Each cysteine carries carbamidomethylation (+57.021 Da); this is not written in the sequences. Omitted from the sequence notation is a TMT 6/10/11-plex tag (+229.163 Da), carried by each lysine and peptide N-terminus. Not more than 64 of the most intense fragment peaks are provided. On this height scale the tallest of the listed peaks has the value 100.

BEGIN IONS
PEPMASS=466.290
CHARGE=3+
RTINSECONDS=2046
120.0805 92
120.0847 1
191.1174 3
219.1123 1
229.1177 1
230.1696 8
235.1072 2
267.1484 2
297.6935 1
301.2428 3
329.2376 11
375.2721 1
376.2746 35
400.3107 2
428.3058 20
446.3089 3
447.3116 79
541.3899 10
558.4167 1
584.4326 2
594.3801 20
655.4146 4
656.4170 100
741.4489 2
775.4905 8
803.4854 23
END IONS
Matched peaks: 376.2746 is y1; 447.3116 is y2; 594.3801 is y3; 297.6935 is y3(2+); 741.4489 is y4; 329.2376 is b1; 428.3058 is b2; 541.3899 is b3; 656.4170 is b4; 803.4854 is b5; 301.2428 is a1; 400.3107 is a2; 775.4905 is a5; 191.1174 is internal FA-28; 219.1123 is internal FA; 229.1177 is internal LD; 120.0805 is F immonium; 230.1696 is whole tag
Leading candidate: VVLDFFAK
How sure: 99%
Chemical formula: C63[13C]8H111N11[15N]2O15
Theoretical neutral mass: 1395.8532 Da
Share of listed intensity explained: 96%
Cleavages seen: 7 of 7
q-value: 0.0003
Source protein: Dienelactone hydrolase domain-containing protein (CTHT_0013300, G0S1E4)
Position in protein: 332-339
Organism: Chaetomium thermophilum

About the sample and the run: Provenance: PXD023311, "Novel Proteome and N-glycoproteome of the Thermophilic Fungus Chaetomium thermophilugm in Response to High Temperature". Organism(s): Thermochaetoides thermophila. Experimental condition: strain: CGMCC 3.17990; material: mycelium; medium: CCM medium; time: 3 days growth; temperature: 30, 50 and 55 °C mixed in one TMT set; fraction: 7. Digest: trypsin. The fragmentation method was HCD, and the measurements were made on Q Exactive Plus.